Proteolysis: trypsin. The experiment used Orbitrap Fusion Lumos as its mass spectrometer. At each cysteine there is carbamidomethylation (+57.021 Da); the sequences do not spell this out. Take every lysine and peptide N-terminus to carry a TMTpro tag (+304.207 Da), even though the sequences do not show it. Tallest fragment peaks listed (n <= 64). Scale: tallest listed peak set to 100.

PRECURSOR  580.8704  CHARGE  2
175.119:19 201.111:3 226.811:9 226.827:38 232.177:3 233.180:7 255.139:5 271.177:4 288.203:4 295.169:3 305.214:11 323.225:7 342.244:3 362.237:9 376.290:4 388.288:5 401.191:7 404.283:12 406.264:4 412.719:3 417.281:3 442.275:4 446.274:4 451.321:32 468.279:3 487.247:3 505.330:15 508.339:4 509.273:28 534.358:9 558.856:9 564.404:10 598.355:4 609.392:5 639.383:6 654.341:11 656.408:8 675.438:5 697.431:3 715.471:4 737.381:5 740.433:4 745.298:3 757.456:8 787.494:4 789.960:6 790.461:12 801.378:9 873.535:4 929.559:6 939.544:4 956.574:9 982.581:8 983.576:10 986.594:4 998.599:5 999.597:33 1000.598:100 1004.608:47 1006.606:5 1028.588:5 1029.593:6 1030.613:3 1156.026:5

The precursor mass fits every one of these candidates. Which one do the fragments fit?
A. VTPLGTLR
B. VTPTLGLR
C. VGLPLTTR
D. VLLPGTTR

Answer: A

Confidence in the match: 0.98
Fragment ions:
175.119: y1
288.203: y2
446.274: y4
656.408: y6
757.456: y7
404.283: b1
505.330: b2
715.471: b4
873.535: b6
271.177: y2-NH3
639.383: y6-NH3
740.433: y7-NH3
376.290: a1
305.214: intact tag